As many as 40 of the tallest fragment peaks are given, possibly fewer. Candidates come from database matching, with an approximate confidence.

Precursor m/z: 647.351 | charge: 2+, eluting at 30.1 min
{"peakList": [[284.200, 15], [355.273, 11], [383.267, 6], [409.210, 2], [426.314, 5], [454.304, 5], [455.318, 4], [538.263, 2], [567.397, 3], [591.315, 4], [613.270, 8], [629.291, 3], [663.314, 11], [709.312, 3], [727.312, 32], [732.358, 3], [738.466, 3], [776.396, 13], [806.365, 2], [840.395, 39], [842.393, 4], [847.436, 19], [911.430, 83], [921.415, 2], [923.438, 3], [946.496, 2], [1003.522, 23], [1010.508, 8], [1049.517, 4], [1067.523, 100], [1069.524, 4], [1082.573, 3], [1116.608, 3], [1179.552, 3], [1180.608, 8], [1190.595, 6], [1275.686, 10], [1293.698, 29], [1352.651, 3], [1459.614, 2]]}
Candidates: {"LLGVAINGM(+15.99)FDK": 0.99}
Elemental formula: C58H96N14O17S
Explained intensity: 85%
Stretches of unproven order: G8-M9, F10-K12
Matched peaks: 284.200 [b3], 355.273 [a4], 383.267 [b4], 409.210 [y3], 454.304 [b5], 613.270 [y5], 663.314 [y6-CH4SO], 727.312 [y6], 776.396 [y7-CH4SO], 840.395 [y7], 847.436 [y8-CH4SO], 911.430 [y8], 1003.522 [y10-CH4SO], 1010.508 [y9], 1049.517 [y10-H2O], 1067.523 [y10], 1116.608 [y11-CH4SO], 1180.608 [y11], 1293.698 [parent]

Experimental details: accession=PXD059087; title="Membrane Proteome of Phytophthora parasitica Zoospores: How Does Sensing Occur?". The sample was prepared from Phytophthora nicotianae. Recorded for this sample: material: zoospore flagella membrane fraction; time: zoospore stage; medium: V8 liquid medium, then 2% water agar for 7 days, zoospores released in water; extract: membrane-enriched (Mem-PER), SDS-PAGE gel band in-gel tryptic digest. For digestion, trypsin was used. The instrument in this experiment was timsTOF Pro.